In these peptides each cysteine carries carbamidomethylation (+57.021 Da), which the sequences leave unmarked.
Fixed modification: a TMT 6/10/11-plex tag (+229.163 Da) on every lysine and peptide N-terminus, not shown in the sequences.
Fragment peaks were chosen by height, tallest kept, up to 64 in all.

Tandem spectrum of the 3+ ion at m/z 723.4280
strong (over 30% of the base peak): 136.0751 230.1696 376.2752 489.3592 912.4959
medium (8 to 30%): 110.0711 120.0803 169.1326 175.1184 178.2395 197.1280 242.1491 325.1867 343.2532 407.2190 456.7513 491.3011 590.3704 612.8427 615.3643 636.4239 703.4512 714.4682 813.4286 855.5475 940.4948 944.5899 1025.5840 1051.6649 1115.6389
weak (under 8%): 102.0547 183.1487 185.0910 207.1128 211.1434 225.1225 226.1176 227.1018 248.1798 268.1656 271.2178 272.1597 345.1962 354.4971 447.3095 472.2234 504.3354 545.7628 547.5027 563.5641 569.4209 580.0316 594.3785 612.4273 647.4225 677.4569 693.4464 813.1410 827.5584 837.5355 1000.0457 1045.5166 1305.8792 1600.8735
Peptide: N[Deamidated]GPVSAGVIQALQLVDK [very strong]
Elemental formula: C91[13C]8H168N22[15N]2O29
Monoisotopic mass: 2167.2618 Da
Precursor error: +0.2 ppm
Share of listed intensity explained: 36%
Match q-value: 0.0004
Protein match: Ectonucleotide pyrophosphatase/phosphodiesterase family member 3 (ENPP3, A0ABI7XG65)
Organism: Felis catus
Neutral mass: 2167.262 Da
Peaks accounted for: 376.28 y1, 230.17 intact tag, 912.50 b8, 813.43 b7, 590.37 y3, 703.45 y4, 491.30 y2, 1025.58 b9, 944.59 y6, 345.20 b1

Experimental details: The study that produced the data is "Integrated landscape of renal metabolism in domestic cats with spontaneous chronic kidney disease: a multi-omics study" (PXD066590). Sample organism: Felis catus. Proteins were proteolysed with trypsin. Instrument for these spectra: Orbitrap Fusion Lumos.